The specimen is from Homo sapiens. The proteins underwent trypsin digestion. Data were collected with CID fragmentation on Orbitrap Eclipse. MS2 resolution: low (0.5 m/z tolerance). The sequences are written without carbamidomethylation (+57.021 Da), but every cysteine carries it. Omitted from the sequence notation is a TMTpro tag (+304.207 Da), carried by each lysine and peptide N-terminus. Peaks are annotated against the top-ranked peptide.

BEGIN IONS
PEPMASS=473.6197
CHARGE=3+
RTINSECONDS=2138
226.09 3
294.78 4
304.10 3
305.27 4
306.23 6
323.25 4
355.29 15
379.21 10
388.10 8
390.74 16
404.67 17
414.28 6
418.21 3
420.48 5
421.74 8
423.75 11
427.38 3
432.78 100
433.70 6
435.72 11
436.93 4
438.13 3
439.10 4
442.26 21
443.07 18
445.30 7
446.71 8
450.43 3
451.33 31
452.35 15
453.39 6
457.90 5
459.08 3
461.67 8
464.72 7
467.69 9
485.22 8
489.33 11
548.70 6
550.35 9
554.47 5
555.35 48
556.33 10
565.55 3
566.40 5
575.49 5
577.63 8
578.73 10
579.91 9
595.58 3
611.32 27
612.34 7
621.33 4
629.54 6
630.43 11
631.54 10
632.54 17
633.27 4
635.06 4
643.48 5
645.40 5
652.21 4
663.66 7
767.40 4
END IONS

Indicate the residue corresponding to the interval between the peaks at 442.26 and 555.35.
gap=113.09; residue=leucine or isoleucine (L/I); residue mass=113.08

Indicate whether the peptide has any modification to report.
No, there is none to report.

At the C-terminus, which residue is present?
K (lysine).

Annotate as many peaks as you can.
451.33 y1 +K, 611.32 y2 +C, 767.40 y4 +GV, 432.78 y5^2+ +P, 489.33 y6^2+ +L, 442.26 b1 +H, 555.35 b2 +L, 355.29 b4^2+ +PG, 404.67 b5^2+ +V, 414.28 a1, 467.69 prec-H2O^3+, 556.33 b2 13C, 612.34 y2 13C

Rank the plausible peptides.
HLPGVCK (secure, 99%)

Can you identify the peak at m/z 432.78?
m/z 432.78 is labelled y5^2+, which refers to the last 5 residues (PGVCK), charge 2+.

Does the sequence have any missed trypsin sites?
It has none.

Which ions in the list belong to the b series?
b1, b2, b4 and b5.

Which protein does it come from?
Serine/threonine-protein phosphatase PGAM5, mitochondrial (PGAM5, Q96HS1), residues 163 to 169.